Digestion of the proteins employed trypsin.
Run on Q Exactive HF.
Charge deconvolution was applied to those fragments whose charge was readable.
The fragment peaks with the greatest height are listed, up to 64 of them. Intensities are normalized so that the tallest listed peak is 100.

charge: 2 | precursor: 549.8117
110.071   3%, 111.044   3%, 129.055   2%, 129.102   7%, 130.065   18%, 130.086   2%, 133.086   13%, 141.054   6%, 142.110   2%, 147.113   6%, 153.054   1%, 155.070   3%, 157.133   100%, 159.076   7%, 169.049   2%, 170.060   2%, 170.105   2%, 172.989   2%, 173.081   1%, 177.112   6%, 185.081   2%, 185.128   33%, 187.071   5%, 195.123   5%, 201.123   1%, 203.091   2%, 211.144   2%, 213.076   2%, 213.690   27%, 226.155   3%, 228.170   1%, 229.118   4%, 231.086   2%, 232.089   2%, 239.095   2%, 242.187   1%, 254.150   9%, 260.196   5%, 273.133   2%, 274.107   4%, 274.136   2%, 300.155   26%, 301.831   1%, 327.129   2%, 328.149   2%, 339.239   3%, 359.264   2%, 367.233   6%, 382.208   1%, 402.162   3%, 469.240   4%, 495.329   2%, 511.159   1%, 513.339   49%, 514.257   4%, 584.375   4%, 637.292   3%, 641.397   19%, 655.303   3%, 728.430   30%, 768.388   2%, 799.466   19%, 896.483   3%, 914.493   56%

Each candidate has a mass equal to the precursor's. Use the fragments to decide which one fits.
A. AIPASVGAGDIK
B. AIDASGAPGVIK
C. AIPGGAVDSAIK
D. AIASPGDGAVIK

Final answer: B, AIDASGAPGVIK. The b and y ion matches total 4 for A, 11 for B, 5 for C and 5 for D.

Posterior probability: 99%
Peak identities:
157.133  a2
914.493  y10
513.339  y5
185.128  b2
728.430  y8
300.155  b3
799.466  y9
641.397  y7
254.150  int(PGV)
159.076  int(AS)
129.102  y1-H2O
147.113  y1
367.233  int(PGVI)
187.071  int(DA)
260.196  y2
229.118  int(ID)
584.375  y6
896.483  y10-H2O
359.264  y3
130.086  y1-NH3
201.123  int(ID-CO)
242.187  y2-H2O